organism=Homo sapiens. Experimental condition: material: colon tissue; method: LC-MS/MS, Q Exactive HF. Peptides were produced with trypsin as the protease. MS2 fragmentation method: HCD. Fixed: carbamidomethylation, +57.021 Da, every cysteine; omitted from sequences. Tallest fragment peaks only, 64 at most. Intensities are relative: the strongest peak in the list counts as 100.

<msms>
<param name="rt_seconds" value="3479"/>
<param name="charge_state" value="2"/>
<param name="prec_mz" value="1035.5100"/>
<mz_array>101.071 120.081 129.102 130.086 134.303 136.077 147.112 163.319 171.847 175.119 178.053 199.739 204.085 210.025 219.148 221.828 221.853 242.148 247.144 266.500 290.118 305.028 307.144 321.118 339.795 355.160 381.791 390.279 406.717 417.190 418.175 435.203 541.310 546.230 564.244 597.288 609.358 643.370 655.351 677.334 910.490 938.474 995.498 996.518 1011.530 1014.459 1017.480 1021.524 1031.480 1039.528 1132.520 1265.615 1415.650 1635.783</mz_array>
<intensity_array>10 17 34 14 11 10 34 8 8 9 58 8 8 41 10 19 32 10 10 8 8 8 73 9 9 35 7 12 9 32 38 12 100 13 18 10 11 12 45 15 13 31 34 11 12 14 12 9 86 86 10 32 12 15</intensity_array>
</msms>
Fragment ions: {"Q immonium": 101.07, "y1-H2O": 129.10, "y1-NH3": 130.09, "y1": 147.11, "internal QL": 242.15, "y2-NH3": 290.12, "y2": 307.14, "internal PEQ": 355.16, "y3-H2O": 417.19, "y3-NH3": 418.18, "y3": 435.20, "b5": 541.31, "y4-H2O": 546.23, "y4": 564.24, "internal PEQLE": 597.29, "b6": 655.35, "y5": 677.33, "a8": 910.49, "b8": 938.47, "a9": 1011.53, "y8-NH3": 1014.46, "b9-H2O": 1021.52, "y8": 1031.48, "b9": 1039.53, "y9": 1132.52, "b11": 1265.62, "y11": 1415.65, "b14": 1635.78}
Top hit: RVIGDNPWTPEQLEQCK
Reliability: 0.99
Elemental formula: C89H140N26O29S; Calculated mass: 2069.0000 Da; Precursor mass error: +2.6 ppm; Intensity explained: 68%; Backbone bonds with an ion: 10 of 16; Source protein: Proteasome adapter and scaffold protein ECM29 (ECPAS, Q5VYK3); Protein positions: 228-244; Protein's organism: Homo sapiens